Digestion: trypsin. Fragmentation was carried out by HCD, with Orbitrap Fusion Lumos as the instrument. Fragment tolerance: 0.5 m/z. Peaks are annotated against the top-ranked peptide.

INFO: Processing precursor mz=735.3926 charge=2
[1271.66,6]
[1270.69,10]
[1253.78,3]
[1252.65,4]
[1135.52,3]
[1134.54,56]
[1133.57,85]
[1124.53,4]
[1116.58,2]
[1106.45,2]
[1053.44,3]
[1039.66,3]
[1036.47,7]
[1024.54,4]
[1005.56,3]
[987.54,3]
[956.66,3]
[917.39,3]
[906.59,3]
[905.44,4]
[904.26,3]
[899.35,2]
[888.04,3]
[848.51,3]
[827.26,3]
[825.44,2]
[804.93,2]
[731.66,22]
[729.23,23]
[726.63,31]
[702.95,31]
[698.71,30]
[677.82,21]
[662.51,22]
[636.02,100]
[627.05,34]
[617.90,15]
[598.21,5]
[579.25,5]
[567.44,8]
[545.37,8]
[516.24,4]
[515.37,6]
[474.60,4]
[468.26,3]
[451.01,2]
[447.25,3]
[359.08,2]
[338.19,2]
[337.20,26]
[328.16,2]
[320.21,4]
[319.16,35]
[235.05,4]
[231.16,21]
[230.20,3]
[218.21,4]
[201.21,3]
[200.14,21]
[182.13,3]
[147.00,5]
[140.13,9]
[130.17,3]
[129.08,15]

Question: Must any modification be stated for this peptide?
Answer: Nope.

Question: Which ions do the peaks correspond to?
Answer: y1 +K (147.00) | y2 +A (218.21) | y4 +TK (447.25) | y8 (905.44) | y9 +M (1036.47) | y10 +P (1133.57) | y10^2 (567.44) | y11 +H (1270.69) | y11^2 (636.02) | b2 +AK (200.14) | b3 +H (337.20) | b10 (1124.53) | b12^2 +KA (662.51) | y1-H2O (129.08) | y3-H2O (328.16) | y10-NH3 (1116.58) | b2-H2O (182.13) | b3-H2O (319.16) | b9-H2O (1005.56) | b10-H2O (1106.45) | b11-H2O^2 (617.90) | b11^2 or y11-H2O^2 (627.05) | precursor-H2O^2 (726.63) | y10+i (1134.54) | y11+i (1271.66)

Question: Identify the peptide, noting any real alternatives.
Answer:
1. AKHPMDTEITKAK (confident)

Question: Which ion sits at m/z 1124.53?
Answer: At m/z 1124.53 the ion is b10, which denotes the first 10 residues (AKHPMDTEIT), charge 1+.